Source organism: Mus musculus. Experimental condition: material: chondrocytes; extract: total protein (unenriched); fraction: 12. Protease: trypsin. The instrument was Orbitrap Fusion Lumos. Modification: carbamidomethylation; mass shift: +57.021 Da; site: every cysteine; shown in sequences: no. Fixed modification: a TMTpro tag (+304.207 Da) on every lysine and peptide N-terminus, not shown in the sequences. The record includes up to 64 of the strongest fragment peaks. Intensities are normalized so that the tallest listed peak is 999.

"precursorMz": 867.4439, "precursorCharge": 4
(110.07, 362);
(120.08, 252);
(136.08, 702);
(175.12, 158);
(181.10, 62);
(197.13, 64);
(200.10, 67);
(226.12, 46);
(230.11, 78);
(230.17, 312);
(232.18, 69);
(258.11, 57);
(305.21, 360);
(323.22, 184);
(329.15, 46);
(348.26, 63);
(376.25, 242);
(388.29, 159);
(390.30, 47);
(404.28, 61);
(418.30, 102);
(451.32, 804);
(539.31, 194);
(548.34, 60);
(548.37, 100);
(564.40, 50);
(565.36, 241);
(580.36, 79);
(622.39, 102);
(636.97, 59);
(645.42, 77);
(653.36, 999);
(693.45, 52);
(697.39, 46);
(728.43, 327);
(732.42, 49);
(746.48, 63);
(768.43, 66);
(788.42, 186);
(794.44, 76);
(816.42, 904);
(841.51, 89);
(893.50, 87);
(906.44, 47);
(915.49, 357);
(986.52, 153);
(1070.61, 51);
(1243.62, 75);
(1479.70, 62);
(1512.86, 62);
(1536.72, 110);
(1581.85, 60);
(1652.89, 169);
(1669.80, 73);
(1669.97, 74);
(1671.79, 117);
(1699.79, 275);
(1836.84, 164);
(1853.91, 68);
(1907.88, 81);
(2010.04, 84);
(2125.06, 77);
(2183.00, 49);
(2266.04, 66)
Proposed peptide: AYNYVAQEVDGYHAFQTLTQIYNK, carrying a sodium ion in place of a proton (+21.982 Da) at an undetermined site
Match probability: 90%
Protein match: UDP-glucose:glycoprotein glucosyltransferase 1 (Uggt1, Q6P5E4)
Protein positions: 554-577
Protein's organism: Mus musculus
Observed mass: 3465.746 Da
Labelled peaks:
y1	451.32
y2	565.36
y3	728.43
y4	841.51
y6	1070.61
y15	2125.06
b1	376.25
b2	539.31
b3	653.36
b4	816.42
b5	915.49
b6	986.52
b8	1243.62
b10	1479.70
b11	1536.72
b12	1699.79
b13	1836.84
b14	1907.88
b16	2183.00
y2-NH3	548.34
b17-H2O	2266.04
a1	348.26
a4	788.42
a12	1671.79
internal AQ	200.10
internal QT	230.11
internal QE	258.11
internal AQE	329.15
H immonium	110.07
F immonium	120.08
Y immonium	136.08
cleaved tag	305.21